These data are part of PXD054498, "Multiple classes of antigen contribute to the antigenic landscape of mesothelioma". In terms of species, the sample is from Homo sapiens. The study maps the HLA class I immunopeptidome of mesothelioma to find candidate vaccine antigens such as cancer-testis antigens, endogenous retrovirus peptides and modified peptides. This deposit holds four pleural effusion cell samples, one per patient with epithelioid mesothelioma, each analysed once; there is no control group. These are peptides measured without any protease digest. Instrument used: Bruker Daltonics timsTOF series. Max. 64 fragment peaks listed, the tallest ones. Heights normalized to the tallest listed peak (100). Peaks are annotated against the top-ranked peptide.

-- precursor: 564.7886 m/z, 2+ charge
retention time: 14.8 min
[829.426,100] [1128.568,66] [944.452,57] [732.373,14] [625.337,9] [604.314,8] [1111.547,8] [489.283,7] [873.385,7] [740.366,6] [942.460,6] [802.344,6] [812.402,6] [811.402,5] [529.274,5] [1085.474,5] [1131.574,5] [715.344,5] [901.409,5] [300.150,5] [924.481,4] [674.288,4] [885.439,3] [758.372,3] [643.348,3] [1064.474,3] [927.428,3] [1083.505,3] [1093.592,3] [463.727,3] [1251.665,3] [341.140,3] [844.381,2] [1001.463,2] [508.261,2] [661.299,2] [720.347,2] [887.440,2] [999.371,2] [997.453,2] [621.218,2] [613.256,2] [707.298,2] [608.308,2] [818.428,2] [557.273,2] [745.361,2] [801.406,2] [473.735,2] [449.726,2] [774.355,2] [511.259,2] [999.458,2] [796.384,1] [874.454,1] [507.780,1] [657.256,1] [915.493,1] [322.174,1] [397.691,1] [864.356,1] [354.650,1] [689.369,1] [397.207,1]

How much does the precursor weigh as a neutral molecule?
1127.563 Da, calculated as (m/z − 1.00728) × 2.

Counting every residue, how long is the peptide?
9 amino acid residues.

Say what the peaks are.
489.283 [y3 +RKW]; 604.314 [y4 +D]; 732.373 [y5 +Q]; 829.426 [y6 +P]; 944.452 [y7 +D]; 529.274 [y8++ +L]; 300.150 [b3 +ALD]; 397.207 [b4 +P]; 796.384 [b7 +QDR]; 924.481 [b8 +K]; 715.344 [y5-NH3]; 811.402 [y6-H2O]; 812.402 [y6-NH3]; 927.428 [y7-NH3]; 463.727 [y7-H2O++]; 1128.568 [prec]; 341.140 [internal DPQ]; 625.337 [internal PQDRK]

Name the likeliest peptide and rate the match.
ALDPQDRKW
Posterior probability: 99%
Other candidates: none close

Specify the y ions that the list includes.
y3, y4, y5, y6, y7 and y8.

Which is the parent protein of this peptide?
Tensin-3 (TNS3, Q68CZ2), residues 1382 to 1390.

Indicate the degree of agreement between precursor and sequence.
Error -8.6 ppm vs. calculated m/z 564.7935.

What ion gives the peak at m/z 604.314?
m/z 604.314 is due to y4, that is, the last 4 residues (DRKW), charge 1+.